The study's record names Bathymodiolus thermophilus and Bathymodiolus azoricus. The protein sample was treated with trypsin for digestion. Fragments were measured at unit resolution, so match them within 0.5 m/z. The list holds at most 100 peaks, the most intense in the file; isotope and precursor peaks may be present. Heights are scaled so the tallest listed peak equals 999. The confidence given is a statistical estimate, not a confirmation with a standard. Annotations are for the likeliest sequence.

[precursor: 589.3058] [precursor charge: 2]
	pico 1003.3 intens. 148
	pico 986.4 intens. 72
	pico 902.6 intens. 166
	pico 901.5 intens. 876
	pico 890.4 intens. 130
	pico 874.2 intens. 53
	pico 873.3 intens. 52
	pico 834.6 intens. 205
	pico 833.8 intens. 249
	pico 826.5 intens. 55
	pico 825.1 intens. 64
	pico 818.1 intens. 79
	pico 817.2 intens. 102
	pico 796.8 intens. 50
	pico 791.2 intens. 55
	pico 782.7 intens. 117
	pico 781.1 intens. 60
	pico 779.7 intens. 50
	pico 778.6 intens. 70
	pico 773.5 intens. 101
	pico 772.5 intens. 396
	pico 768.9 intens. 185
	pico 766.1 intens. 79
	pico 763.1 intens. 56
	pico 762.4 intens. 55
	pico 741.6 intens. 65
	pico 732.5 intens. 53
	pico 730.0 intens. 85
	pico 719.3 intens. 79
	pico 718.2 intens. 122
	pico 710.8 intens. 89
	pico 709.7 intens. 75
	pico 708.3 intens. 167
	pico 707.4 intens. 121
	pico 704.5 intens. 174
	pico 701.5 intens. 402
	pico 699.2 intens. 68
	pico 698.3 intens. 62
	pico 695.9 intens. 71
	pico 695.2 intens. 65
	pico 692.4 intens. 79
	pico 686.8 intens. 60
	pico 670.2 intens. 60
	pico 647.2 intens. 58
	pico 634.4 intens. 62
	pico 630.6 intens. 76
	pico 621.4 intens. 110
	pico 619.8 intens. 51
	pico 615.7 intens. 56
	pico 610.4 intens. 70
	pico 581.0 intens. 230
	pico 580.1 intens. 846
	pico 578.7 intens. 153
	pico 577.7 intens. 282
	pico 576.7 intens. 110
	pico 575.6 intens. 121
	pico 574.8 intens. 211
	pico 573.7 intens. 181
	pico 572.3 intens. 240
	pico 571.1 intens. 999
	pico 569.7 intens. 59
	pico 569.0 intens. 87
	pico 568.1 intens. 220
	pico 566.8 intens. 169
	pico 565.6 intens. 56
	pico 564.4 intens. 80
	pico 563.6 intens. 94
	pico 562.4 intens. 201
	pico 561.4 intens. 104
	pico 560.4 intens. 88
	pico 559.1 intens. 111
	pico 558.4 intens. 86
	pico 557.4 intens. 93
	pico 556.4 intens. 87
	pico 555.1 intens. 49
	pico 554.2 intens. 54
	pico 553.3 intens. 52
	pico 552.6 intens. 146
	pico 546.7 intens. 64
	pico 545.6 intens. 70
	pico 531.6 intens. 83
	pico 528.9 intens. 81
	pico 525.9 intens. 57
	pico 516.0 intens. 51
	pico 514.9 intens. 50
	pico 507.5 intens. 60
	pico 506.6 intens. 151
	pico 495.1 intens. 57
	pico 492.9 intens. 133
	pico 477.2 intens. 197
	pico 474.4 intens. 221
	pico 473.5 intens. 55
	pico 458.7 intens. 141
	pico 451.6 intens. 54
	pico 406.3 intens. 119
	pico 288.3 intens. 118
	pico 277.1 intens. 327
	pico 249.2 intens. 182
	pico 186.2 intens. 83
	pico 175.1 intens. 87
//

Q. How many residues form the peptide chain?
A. It contains 9 residues.

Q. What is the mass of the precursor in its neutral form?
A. Applying (m/z − 1.00728) × 2 yields 1176.597 Da.

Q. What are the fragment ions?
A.
- 175.1: y1 +R
- 288.3: y2 +L
- 474.4: y3 +W
- 701.5: y5 +IN
- 772.5: y6 +A
- 901.5: y7 +E
- 277.1: b2 +FE
- 406.3: b3 +E
- 704.5: b6 +AIN
- 890.4: b7 +W
- 986.4: b8-NH3
- 249.2: a2
- 562.4: a5
- 580.1: precursor-H2O^2
- 773.5: y6 M+1
- 902.6: y7 M+1

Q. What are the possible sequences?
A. FEEAINWLR
Assignment confidence: very strong, 99%
Lower-ranked matches: none in contention

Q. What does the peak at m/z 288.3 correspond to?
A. The identity of the m/z 288.3 peak is y2: the last 2 residues (LR), charge 1+.

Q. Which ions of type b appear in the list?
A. b2, b3, b6 and b7.

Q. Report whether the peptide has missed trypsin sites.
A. It has none.

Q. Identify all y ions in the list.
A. y1, y2, y3, y5, y6 and y7.